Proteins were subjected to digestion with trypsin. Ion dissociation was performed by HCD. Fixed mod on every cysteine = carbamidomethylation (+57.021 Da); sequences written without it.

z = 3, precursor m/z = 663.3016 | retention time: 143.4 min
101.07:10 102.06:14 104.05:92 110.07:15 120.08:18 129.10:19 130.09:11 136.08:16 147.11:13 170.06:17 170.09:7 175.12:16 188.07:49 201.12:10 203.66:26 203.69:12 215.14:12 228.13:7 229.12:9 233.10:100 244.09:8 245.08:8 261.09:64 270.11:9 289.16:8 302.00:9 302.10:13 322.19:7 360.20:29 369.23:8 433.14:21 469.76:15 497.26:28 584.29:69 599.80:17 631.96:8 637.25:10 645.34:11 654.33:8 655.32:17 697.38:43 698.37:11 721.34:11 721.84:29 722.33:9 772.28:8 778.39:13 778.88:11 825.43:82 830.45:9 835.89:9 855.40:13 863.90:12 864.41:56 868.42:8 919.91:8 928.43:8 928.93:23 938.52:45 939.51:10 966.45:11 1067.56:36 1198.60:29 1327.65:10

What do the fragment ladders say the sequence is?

The precursor has m/z 663.3016 and charge 3+, which gives a neutral mass of 1986.883 Da.

y series, reading in from the C-terminus, initial value water plus a proton (19.018):
y1 175.12: +156.10 = R
y2 289.16: +114.04 = N
y3 360.20: +71.04 = A
y4 497.26: +137.06 = H
y5 584.29: +87.03 = S
y6 697.38: +113.09 = L/I
y7 825.43: +128.05 = Q
y8 938.52: +113.09 = L/I
y9 1067.56: +129.04 = E
y10 1198.60: +131.04 = M
y11 1327.65: +129.05 = E
Last y ion to MH+: 660.24 = a stretch of undetermined residues

b series, read from the N-terminus, beginning at a proton (1.007):
b2 261.09: +260.08 = possibly E + M (order not shown)
b4 433.14: +172.05 = possibly D + G (order not shown)

From b 433.14, y 1327.65 and the neutral mass: 228.11 = possibly D + L/I, or E + V, or M + P (order not shown)

These steps get as far as (260.08 Da)(172.05 Da)(228.11 Da)EMELQLSHANR, leaving the gaps open. Leu and Ile weigh the same, so both are written L.

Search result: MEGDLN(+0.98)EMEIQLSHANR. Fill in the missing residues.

Gap 260.08 -> ME (260.083)
Gap 172.05 -> GD (172.048)
Gap 228.11 -> LN(+0.98) (228.111)
Peptide mass: 1986.878 Da (calculated).

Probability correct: 0.98
Ion assignments:
175.12  y1+
289.16  y2+
360.20  y3+
497.26  y4+
584.29  y5+
697.38  y6+
825.43  y7+
938.52  y8+
469.76  y8++
1067.56  y9+
1198.60  y10+
599.80  y10++
1327.65  y11+
721.84  y12++
778.39  y13++
835.89  y14++
864.41  y15++
928.93  y16++
261.09  b2+
433.14  b4+
655.32  y11-H2O++
855.40  y15-H2O++
919.91  y16-H2O++
772.28  b7-H2O+
233.10  a2+
201.12  internal LS
229.12  internal DL
245.08  internal N(+0.98)E
302.10  internal EGD
101.07  Q immonium
102.06  E immonium
104.05  M immonium
110.07  H immonium